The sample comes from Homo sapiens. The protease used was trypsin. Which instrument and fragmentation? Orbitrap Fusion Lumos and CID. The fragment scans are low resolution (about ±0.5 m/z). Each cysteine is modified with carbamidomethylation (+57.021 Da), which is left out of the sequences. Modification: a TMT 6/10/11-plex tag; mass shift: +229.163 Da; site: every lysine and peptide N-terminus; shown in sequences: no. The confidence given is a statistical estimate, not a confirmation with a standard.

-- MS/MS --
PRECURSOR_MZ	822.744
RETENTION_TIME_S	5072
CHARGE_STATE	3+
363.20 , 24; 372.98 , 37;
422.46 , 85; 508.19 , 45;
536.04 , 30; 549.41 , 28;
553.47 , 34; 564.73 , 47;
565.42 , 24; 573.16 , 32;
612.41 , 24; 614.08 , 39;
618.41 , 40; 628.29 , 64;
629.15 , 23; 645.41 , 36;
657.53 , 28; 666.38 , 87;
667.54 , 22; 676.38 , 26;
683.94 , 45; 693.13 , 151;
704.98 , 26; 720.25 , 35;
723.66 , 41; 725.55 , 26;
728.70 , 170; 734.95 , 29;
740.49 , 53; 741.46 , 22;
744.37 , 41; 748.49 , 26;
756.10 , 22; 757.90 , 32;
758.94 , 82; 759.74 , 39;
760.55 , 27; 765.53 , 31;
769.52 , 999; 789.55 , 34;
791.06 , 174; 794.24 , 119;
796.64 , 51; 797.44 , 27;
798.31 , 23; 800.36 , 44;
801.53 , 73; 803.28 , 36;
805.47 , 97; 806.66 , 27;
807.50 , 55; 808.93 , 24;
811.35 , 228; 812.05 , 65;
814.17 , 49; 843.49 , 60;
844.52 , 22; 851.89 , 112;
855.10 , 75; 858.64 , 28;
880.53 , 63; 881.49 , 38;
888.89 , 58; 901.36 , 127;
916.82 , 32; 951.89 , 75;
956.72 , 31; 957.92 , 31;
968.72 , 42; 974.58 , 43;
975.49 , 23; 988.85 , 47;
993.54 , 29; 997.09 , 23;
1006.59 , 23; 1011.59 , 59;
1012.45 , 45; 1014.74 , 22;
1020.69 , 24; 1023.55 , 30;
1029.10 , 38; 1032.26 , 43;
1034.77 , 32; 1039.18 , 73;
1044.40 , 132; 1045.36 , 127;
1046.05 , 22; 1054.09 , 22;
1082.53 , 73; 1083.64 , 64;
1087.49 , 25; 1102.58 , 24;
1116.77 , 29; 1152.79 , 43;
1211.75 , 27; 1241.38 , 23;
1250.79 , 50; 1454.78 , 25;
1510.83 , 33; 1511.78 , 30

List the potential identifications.
YDHVVLGGGQEAMDVTTTSTR [0.99]

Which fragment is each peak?
363.20,y3
422.46,b5²⁺
508.19,b2
565.42,y5
645.41,b3
666.38,y6
667.54,y6 isotope
693.13,b11²⁺
728.70,b12²⁺
744.37,b4
765.53,y7
794.24,b13²⁺
843.49,b5
844.52,b5 isotope
851.89,b14²⁺
880.53,y8
881.49,y8 isotope
901.36,b15²⁺
1011.59,y9
1012.45,y9 isotope
1082.53,y10

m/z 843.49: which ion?
m/z 843.49 represents b5, namely the first 5 residues (YDHVV), charge 1+.

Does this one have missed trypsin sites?
Missed sites: 0.